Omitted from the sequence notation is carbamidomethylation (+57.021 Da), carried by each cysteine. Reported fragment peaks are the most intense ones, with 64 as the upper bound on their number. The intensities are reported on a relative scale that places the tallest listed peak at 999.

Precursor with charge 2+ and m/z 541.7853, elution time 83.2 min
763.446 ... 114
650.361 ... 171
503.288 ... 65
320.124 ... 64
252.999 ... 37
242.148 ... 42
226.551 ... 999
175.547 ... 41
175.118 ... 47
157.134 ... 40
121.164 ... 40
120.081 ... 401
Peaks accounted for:
mz,ion
120.08,imm F
175.12,y1
320.12,b3
503.29,y4
650.36,y5
763.45,y6
Leading candidate: DGFLFLTNR
Confidence: 99%
Calculated mass: 1081.5556 Da

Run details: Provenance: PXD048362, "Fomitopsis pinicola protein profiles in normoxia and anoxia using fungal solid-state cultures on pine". The sample was prepared from Fomitopsis pinicola. Proteins run briefly into SDS-PAGE, excised as a single band, trypsin digested; peptides analysed by LC-MS/MS on an Orbitrap (Q-Exactive HF / Exploris 480). The proteins had been digested by trypsin. The peptides were measured on Orbitrap Exploris 480.